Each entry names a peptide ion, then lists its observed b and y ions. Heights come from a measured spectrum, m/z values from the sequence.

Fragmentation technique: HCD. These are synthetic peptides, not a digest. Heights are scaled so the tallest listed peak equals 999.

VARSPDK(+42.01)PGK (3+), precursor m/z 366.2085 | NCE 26
147.113 40 y1
151.097 40 y3 2+
171.113 20 b2
204.134 70 y2
301.187 320 y3
313.666 20 b6 2+
327.214 10 b3
342.190 10 y6 2+
398.719 20 b7 2+
414.246 30 b4
463.756 130 y8 2+
471.293 100 y4
499.275 999 y9 2+
586.320 20 y5
626.326 80 b6
683.372 10 y6
770.404 10 y7
796.431 30 b7

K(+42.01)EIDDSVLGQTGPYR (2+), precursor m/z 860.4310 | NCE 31
175.119 80 y1
300.155 919 b2
413.239 280 b3
435.235 100 y3
492.257 270 y4
528.266 110 b4
593.304 280 y5
643.293 100 b5
721.363 110 y6
730.325 50 b6
778.384 999 y7
829.394 40 b7
891.468 849 y8
990.537 260 y9
1077.569 480 y10
1192.596 400 y11
1307.623 689 y12
1420.707 629 y13
1549.749 100 y14

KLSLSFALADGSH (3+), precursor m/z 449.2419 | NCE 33
156.077 999 y1
242.186 20 b2
243.109 150 y2
243.601 20 y5 2+
300.130 300 y3
329.218 20 b3
415.157 380 y4
442.302 40 b4
486.194 609 y5
529.334 130 b5
599.278 250 y6
670.315 50 y7
676.403 220 b6
747.440 230 b7
860.524 30 b8

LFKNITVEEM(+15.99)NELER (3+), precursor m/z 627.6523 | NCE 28
175.119 384 y1
261.160 346 b2
304.162 384 y2
359.218 115 b6 2+
389.255 77 b3
404.187 192 y6 2+
408.753 77 b7 2+
417.246 730 y3
468.708 115 y7 2+
473.274 77 b8 2+
503.298 230 b4
533.229 115 y8 2+
537.795 115 b9 2+
546.288 461 y4
582.764 115 y9 2+
616.382 307 b5
633.288 77 y10 2+
660.331 999 y5
668.334 38 b11 2+
717.429 384 b6
732.856 77 b12 2+
807.367 538 y6
810.898 269 y13 2+
816.498 423 b7
884.433 115 y14 2+
936.409 615 y7
945.540 230 b8
1065.452 461 y8
1074.583 77 b9
1164.520 77 y9